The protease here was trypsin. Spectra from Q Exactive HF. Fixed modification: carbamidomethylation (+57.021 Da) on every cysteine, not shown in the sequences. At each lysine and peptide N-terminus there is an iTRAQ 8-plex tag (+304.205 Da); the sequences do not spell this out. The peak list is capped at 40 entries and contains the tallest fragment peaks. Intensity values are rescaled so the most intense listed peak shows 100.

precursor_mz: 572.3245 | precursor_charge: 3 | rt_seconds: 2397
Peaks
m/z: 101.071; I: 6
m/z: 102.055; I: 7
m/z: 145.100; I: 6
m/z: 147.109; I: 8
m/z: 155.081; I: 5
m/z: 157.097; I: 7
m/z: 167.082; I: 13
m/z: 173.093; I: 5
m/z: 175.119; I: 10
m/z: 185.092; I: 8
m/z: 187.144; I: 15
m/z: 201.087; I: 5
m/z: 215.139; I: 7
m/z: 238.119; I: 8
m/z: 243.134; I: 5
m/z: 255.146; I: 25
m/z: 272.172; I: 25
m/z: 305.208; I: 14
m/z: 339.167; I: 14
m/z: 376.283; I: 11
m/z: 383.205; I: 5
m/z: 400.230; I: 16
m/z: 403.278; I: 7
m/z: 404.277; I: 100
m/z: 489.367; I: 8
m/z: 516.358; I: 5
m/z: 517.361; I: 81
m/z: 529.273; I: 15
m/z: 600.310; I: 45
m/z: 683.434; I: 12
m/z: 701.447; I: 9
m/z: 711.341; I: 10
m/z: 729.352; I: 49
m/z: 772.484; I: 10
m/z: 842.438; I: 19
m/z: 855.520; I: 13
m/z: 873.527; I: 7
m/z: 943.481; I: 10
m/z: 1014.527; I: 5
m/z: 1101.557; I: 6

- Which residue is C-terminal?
  Arginine [R].

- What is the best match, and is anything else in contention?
  VLPSATLEAEQPR - high, 99%

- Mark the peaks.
  175.119 = y1, 272.172 = y2, 400.230 = y3, 529.273 = y4, 600.310 = y5, 729.352 = y6, 842.438 = y7, 943.481 = y8, 1014.527 = y9, 1101.557 = y10, 404.277 = b1, 517.361 = b2, 701.447 = b4, 772.484 = b5, 873.527 = b6, 255.146 = y2-NH3, 383.205 = y3-NH3, 711.341 = y6-H2O, 683.434 = b4-H2O, 855.520 = b6-H2O, 376.283 = a1, 489.367 = a2, 155.081 = internal-AT-H2O, 157.097 = internal-PS-CO, 167.082 = internal-PS-H2O, 173.093 = internal-AT, 185.092 = internal-PS, 187.144 = internal-TL-CO, 201.087 = internal-EA, 215.139 = internal-TL, 243.134 = internal-LE, 101.071 = imm(Q), 102.055 = imm(E)

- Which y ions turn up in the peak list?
  y1, y2, y3, y4, y5, y6, y7, y8, y9 and y10.

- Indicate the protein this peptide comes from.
  Superoxide dismutase [Cu-Zn] (B2CZE9), residues 69 to 81 (other genes whose proteins hold it: 1).

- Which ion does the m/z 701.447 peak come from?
  m/z 701.447 represents b4, namely the first 4 residues (VLPS), charge 1+.